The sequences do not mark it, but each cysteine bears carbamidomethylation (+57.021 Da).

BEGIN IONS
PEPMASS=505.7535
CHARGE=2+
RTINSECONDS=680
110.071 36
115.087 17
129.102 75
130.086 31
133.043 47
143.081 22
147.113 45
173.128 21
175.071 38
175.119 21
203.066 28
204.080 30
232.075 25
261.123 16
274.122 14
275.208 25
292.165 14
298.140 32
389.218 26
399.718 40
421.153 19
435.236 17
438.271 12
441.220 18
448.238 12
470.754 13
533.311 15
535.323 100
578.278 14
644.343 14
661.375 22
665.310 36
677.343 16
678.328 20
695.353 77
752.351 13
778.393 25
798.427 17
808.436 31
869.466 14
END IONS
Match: DSLCPYKK
Estimated confidence: near certain
Next best: none close
Modified residues: only the fixed ones
Explained intensity: 60%
Bond coverage: 7 of 7
Source protein: EGF domain-specific O-linked N-acetylglucosamine transferase (EOGT, Q5NDL2)
Protein positions: 64-71
Taxon: Homo sapiens
Neutral mass: 1009.492 Da
Order not fixed by the main ion series: none
Labelled peaks:
* 535.323 = y4
* 695.353 = y5
* 129.102 = y1-H2O
* 133.043 = C(cam) immonium
* 147.113 = y1
* 175.071 = a2
* 298.140 = b3-H2O
* 130.086 = y1-NH3
* 808.436 = y6
* 203.066 = b2
* 389.218 = internal-PYK
* 275.208 = y2
* 678.328 = y5-NH3
* 421.153 = internal-CPY
* 261.123 = internal-PY
* 274.122 = internal-LC
* 292.165 = internal-YK
* 448.238 = y7 2+
* 438.271 = y3
Another precursor seems to contribute: AAAHQLCLK/2 at m/z 506.27, with b2 143.081, y4 533.311, b7 752.351, y6 798.427, y7 869.466

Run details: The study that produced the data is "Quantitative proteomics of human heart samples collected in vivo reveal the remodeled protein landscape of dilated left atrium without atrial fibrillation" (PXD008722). This one is from Homo sapiens. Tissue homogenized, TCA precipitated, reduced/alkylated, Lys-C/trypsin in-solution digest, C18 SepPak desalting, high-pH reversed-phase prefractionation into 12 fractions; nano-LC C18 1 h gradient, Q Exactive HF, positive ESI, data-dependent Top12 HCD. Digestion protease: trypsin. MS/MS fragmentation: HCD.